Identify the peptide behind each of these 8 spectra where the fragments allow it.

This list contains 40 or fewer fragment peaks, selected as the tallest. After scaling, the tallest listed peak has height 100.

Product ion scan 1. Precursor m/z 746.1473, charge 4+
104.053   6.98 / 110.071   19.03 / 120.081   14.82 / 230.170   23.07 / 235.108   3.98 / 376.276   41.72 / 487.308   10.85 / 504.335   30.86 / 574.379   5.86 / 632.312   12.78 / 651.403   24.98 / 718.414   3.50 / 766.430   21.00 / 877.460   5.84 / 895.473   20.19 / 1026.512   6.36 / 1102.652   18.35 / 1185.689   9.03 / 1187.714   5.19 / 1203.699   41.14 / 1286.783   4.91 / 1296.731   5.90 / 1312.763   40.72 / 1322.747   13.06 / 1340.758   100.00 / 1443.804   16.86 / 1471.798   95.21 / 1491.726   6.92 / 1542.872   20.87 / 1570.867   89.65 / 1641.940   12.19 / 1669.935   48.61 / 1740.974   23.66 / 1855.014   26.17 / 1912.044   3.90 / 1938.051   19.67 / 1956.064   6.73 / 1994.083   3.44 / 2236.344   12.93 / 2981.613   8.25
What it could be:
1) (+229.16)-ASEDLK(+229.16)THMVVANTMEDFQK(+229.16) 99%
Order not fixed by the main ion series: A1-D4, L5-K6
Assignments:
mz,ion
104.053,Imm-M
110.071,Imm-H
120.081,Imm-F
230.170,whole tag
376.276,y1
487.308,y2-NH3
504.335,y2
632.312,b4
651.403,y3
766.430,y4
877.460,y5-H2O
895.473,y5
1026.512,y6
1102.652,b6
1185.689,b7-H2O
1203.699,b7
1312.763,a8
1322.747,b8-H2O
1340.758,b8
1443.804,a9
1471.798,b9
1542.872,a10
1570.867,b10
1641.940,a11
1669.935,b11
1740.974,b12
1855.014,b13
1938.051,b14-H2O
1956.064,b14

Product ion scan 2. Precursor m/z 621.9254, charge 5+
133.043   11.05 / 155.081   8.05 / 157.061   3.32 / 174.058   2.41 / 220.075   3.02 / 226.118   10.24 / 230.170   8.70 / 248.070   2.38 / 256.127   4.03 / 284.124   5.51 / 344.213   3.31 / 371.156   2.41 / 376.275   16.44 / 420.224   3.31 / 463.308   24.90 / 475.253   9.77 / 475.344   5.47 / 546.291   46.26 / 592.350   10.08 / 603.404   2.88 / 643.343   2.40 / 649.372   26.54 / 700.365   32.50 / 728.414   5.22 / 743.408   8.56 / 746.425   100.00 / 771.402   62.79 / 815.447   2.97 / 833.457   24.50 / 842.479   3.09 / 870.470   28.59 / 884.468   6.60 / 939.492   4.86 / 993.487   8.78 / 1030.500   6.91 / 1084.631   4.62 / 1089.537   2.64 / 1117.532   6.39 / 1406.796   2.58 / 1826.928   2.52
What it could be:
1) (+42.01)-MNSQQQK(+229.16)QPC(+57.02)TPPPQPQQQQVK(+229.16) 90%
Order not fixed by the main ion series: N2-P12, P13-Q15, P16-Q19
Assignments:
mz,ion
133.043,Imm-C(cam)
174.058,b1
230.170,whole tag
376.275,y1
475.344,y2
603.404,y3
1084.631,y7
1406.796,y10

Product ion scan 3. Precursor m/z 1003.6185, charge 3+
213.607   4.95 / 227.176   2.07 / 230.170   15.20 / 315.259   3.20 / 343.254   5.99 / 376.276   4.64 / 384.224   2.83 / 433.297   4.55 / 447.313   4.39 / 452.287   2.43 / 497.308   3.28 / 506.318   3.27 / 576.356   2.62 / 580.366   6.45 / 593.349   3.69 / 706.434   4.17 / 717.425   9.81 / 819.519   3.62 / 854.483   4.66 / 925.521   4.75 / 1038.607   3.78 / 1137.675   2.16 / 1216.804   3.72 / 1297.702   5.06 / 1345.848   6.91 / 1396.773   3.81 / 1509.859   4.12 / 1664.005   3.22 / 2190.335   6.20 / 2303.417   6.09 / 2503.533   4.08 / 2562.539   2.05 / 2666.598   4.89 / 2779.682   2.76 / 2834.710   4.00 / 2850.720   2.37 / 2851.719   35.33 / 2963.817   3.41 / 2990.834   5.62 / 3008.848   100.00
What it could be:
1) (+229.16)-LYSILGTTLK(+229.16)DEGK(+229.16)LLEAK(+229.16) 99%
Order not fixed by the main ion series: G6-D11, G13-L16
Assignments:
mz,ion
230.170,whole tag
315.259,a1
343.254,b1
376.276,y1
447.313,y2
506.318,b2
576.356,y3
593.349,b3
706.434,b4
819.519,b5
1216.804,y7
1345.848,y8
1664.005,b11
2190.335,y14
2303.417,y15
2503.533,y17
2562.539,b17
2666.598,y18
3008.848,precursor

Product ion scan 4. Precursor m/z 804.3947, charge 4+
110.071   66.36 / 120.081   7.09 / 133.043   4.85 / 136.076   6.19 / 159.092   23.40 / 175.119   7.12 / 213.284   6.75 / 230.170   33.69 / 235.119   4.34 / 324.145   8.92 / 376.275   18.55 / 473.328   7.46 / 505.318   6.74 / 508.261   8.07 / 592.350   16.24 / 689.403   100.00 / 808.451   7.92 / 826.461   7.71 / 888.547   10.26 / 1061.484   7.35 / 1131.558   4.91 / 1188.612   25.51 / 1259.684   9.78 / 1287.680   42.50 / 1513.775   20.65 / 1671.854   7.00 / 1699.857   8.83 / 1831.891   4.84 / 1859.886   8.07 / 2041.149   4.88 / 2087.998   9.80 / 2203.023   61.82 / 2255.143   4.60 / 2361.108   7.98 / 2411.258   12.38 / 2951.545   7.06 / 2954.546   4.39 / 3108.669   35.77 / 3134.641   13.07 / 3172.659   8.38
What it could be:
1) (+229.16)-YDC(+57.02)YK(+229.16)VPEWC(+57.02)LDDWHPSEK(+229.16) 99%
Order not fixed by the main ion series: Y1-D2, C3-K5, P7-E8, L11-D12
Assignments:
mz,ion
110.071,Imm-H
133.043,Imm-C(cam)
136.076,Imm-Y
159.092,Imm-W
230.170,whole tag
235.119,internal HP
324.145,internal WH
376.275,y1
505.318,y2
508.261,b2
592.350,y3
689.403,y4
808.451,y5-H2O
826.461,y5
1188.612,b5
1259.684,a6
1287.680,b6
1513.775,b8
1671.854,a9
1699.857,b9
1831.891,a10
1859.886,b10
2087.998,b12
2203.023,b13

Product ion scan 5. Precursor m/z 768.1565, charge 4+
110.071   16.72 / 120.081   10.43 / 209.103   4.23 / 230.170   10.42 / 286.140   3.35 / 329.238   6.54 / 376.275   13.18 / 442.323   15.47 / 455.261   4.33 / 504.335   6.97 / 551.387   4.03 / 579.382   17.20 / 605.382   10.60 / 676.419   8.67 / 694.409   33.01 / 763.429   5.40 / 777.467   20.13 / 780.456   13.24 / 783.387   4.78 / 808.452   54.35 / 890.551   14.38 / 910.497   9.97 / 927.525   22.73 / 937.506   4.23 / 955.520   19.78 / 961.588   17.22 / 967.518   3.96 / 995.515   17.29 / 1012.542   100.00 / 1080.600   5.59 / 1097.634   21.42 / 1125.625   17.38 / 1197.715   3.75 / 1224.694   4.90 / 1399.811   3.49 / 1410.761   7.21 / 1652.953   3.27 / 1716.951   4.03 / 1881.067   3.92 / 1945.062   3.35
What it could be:
1) (+229.16)-YFNEFLDGELK(+229.16)SDVFTNSEK(+229.16) 60%
Assignments:
mz,ion
120.081,Imm-F
230.170,whole tag
376.275,y1
783.387,b4

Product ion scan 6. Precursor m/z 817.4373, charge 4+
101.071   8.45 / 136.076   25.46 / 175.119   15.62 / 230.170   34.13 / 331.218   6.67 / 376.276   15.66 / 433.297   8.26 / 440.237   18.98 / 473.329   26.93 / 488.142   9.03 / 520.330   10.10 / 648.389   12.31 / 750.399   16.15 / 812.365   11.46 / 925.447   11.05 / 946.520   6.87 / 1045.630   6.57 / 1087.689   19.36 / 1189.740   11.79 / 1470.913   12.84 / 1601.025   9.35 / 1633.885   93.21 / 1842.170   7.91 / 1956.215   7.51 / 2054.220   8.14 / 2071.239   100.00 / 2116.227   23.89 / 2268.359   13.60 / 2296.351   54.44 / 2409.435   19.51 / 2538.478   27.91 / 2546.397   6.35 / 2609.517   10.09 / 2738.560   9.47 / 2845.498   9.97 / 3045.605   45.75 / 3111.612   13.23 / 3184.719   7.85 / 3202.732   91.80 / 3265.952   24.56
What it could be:
1) (+229.16)-TM(+15.99)QDSVEDFK(+229.16)TK(+229.16)YEEEINK(+229.16) 60%
Assignments:
mz,ion
101.071,Imm-Q
136.076,Imm-Y
230.170,whole tag
331.218,b1
376.276,y1
2116.227,y11
2546.397,y15

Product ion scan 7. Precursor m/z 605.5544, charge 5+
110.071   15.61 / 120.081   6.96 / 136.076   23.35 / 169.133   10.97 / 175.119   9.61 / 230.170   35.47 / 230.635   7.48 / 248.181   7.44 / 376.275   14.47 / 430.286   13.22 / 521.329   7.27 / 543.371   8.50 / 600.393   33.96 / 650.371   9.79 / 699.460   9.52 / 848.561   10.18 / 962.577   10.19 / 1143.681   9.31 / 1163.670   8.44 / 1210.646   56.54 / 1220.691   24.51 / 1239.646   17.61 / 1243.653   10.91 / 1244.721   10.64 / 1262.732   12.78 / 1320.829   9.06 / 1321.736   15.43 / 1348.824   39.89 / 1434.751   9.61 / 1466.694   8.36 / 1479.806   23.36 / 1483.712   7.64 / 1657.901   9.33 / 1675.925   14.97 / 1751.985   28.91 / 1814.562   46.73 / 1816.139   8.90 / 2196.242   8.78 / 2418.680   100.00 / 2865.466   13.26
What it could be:
1) (+229.16)-SLIGVEYK(+229.16)PVSATGAEDK(+229.16)DK(+229.16) 99%
Order not fixed by the main ion series: S1-L2, Y7-K8, P9-V10, S11-A12, A15-D17, K18-D19
Assignments:
mz,ion
136.076,Imm-Y
230.170,whole tag
376.275,y1
430.286,b2
543.371,b3
600.393,b4
650.371,internal EYK(+229.16)
699.460,b5
848.561,y3
1163.670,y6
1220.691,y7
1320.829,a8
1321.736,y8
1348.824,b8
1479.806,y10
1675.925,y12
2196.242,y14

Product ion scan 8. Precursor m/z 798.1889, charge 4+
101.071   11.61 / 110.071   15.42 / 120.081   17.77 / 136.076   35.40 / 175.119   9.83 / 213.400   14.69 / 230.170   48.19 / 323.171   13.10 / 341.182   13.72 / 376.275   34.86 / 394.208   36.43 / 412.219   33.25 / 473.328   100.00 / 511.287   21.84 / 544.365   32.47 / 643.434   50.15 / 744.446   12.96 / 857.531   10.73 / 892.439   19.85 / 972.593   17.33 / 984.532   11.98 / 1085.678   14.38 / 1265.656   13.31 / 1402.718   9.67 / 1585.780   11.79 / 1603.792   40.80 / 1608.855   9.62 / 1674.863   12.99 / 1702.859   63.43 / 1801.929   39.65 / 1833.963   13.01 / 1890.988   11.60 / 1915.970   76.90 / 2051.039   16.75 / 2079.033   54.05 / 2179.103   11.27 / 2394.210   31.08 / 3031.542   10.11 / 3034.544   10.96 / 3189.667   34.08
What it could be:
1) (+229.16)-ETFASTASQLHSNVVNYVQQIVAPK(+229.16) 90%
Order not fixed by the main ion series: E1-L10, S12-N13, V18-I21
Assignments:
mz,ion
101.071,Imm-Q
110.071,Imm-H
120.081,Imm-F
136.076,Imm-Y
230.170,whole tag
376.275,y1
473.328,y2
544.365,y3
643.434,y4
744.446,y11++
1265.656,b10
1402.718,b11
1585.780,b13-H2O
1603.792,b13
1674.863,a14
1702.859,b14
1801.929,b15
1915.970,b16
2051.039,a17
2079.033,b17

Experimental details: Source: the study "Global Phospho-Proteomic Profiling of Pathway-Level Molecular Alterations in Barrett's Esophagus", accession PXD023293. The analysed material came from Homo sapiens. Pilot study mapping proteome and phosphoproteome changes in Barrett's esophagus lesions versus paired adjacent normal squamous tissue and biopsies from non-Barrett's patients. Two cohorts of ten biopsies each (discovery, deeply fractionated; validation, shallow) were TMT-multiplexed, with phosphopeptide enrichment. Proteolysis: trypsin. Data were collected on Q Exactive HF-X. The peak lists were processed by MaxQuant, which moves fragments of known charge to their 1+ m/z.